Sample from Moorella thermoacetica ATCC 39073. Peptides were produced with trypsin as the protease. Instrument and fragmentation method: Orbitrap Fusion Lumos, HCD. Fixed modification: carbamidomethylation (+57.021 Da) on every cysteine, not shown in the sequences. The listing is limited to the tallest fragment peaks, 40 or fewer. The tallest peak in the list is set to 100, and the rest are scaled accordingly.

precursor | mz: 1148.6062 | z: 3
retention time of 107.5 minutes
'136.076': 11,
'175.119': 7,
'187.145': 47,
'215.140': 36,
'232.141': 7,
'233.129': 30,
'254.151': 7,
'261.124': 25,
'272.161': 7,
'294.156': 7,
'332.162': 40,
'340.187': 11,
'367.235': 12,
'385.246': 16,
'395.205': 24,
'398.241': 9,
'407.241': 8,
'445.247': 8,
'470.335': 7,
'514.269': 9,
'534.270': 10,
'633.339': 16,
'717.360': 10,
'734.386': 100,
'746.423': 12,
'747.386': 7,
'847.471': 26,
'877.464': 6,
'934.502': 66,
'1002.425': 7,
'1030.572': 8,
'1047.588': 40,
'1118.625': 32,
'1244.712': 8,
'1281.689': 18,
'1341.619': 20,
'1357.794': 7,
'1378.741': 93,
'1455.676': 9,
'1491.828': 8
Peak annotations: 175.119 = y1 +R; 232.141 = y2 +G; 395.205 = y3 +Y; 734.386 = y6 +PLE; 847.471 = y7 +L; 934.502 = y8 +S; 1047.588 = y9 +L; 1118.625 = y10 +A; 1281.689 = y11 +Y; 1378.741 = y12 +P; 1491.828 = y13 +L; 746.423 = y13²⁺; 215.140 = b2 +TL; 385.246 = b4 +LG; 1244.712 = b12; 1357.794 = b13 +I; 717.360 = y6-NH3; 367.235 = b4-H2O; 187.145 = a2; 233.129 = internal PY-CO; 254.151 = internal ALS-H2O; 261.124 = internal PY; 272.161 = internal ALS; 294.156 = internal GHV; 332.162 = internal PYA; 340.187 = internal PEI; 398.241 = internal LGLN; 407.241 = internal IGHV; 445.247 = internal LPYA; 534.270 = internal PEIGH; 633.339 = internal PEIGHV; 136.076 = Y immonium
Match: TLLGLNPEIGHVIMGYEDLPYALSLPLEYGR
ID confidence: high
Modifications: none
Formula: C159H247N37O46S
Calculated monoisotopic mass: 3442.7847 Da
Species: Moorella thermoacetica
Precursor neutral mass: 3442.797 Da
Cleavage: one end was not made by the enzyme
Stretches of unproven order: T1-L2, L3-G4, L5-V12, M14-D18, P26-E28